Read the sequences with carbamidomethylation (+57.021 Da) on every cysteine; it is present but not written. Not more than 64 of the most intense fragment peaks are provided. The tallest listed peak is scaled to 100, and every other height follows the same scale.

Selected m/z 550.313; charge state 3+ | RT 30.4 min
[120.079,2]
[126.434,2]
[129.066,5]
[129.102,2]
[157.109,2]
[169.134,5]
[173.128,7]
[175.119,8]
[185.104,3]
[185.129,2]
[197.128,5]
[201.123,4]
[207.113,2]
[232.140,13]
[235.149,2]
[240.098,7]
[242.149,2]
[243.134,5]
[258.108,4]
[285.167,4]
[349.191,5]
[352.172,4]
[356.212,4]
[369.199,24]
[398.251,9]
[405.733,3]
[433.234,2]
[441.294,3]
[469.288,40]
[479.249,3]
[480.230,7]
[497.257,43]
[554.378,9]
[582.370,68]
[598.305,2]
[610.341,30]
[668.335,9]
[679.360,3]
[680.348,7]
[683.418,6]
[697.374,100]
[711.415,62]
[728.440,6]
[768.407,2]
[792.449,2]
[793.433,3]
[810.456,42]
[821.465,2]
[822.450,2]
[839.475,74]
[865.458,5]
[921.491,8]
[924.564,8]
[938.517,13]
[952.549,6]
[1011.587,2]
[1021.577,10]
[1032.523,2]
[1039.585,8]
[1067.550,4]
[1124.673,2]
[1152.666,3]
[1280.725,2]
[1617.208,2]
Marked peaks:
- y1 +R, 175.12
- y2 +G, 232.14
- y3 +H, 369.20
- y3 2+, 185.10
- y4 +Q, 497.26
- y5 +I, 610.34
- y6 +S, 697.37
- y6 2+, 349.19
- y7 +L, 810.46
- y7 2+, 405.73
- y8 +Q, 938.52
- y9 +E, 1067.55
- b2 +RQ, 285.17
- b3 +L, 398.25
- b4 +A, 469.29
- b4 2+, 235.15
- b5 +L, 582.37
- b6 +E, 711.42
- b6 2+, 356.21
- b7 +Q, 839.48
- b8 +L, 952.55
- b9 +S, 1039.59
- b10 +I, 1152.67
- b11 +Q, 1280.73
- y1-H2O, 157.11
- y3-NH3, 352.17
- y4-H2O, 479.25
- y4-NH3, 480.23
- y6-H2O, 679.36
- y6-NH3, 680.35
- y7-H2O, 792.45
- y7-NH3, 793.43
- y8-NH3, 921.49
- b7-H2O, 821.47
- b7-NH3, 822.45
- b9-H2O, 1021.58
- a4, 441.29
- a5, 554.38
- a6, 683.42
- a8, 924.56
- a10, 1124.67
- internal LS-CO, 173.13
- internal LA, 185.13
- internal LS, 201.12
- internal EQ-H2O, 240.10
- internal QL, 242.15
- internal LE, 243.13
- internal EQ, 258.11
Proposed sequence: RQLALEQLSIQHGR [very high, 99%]
Modified residues: none | Chemical formula: C70H121N25O21 | Theoretical neutral mass: 1647.9169 Da | Share of listed intensity explained: 92% | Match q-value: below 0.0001 | Residues whose order the peaks leave open: R1-Q2

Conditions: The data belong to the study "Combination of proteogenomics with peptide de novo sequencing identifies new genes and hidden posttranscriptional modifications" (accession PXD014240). Organism of origin: Sordaria macrospora. Sample conditions: strain: R19027 (wild type); genotype: wild type; genome: PRJNA391581; material: mycelium; time: 7 days; medium: BMM liquid medium; method: trypsin digestion, pH 8. Digested with trypsin.